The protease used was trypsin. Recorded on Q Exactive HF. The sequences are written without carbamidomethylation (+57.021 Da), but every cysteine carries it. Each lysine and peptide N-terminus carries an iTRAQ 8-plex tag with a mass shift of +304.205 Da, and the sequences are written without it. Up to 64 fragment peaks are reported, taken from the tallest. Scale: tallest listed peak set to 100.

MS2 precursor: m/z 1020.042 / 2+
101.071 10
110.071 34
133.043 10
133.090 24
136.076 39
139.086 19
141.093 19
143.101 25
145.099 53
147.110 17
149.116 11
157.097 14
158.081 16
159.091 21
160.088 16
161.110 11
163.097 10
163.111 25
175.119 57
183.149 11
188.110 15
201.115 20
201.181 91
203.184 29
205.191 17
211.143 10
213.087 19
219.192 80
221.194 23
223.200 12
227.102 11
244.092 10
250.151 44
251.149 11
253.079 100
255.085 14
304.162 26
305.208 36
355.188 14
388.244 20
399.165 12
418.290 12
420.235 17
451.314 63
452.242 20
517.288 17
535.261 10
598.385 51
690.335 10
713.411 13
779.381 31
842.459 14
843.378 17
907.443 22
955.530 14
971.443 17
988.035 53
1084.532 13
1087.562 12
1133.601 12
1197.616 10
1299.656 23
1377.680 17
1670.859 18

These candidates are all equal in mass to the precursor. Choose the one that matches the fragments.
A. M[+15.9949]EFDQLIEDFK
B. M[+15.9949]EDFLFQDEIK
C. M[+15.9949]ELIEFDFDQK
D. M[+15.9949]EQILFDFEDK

(A)

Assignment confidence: high, 90%
Identified fragments:
  101.071 Imm-Q
  451.314 y1
  452.242 b1
  517.288 b2-CH4SO
  598.385 y2
  713.411 y3
  779.381 b4-CH4SO
  842.459 y4
  843.378 b4
  907.443 b5-CH4SO
  955.530 y5
  971.443 b5
  988.035 p-CH4SO^2
  1084.532 b6
  1197.616 b7
  1377.680 b9-CH4SO